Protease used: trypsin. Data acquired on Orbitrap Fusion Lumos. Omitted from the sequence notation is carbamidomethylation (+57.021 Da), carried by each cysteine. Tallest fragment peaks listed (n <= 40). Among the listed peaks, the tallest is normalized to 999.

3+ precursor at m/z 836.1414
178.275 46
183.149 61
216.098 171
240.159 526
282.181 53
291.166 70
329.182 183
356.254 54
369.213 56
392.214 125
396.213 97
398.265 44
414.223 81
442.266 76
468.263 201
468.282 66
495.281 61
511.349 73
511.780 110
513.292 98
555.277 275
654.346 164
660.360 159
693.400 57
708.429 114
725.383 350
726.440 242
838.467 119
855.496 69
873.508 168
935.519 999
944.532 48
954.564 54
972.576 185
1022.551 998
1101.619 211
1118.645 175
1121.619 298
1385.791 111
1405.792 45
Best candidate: LQALNPAINSVALNKRLEGDTLR
Confidence: about even
Not ruled out: none close
Fragment ions:
b9: 935.519
b10: 1022.551
b11: 1121.619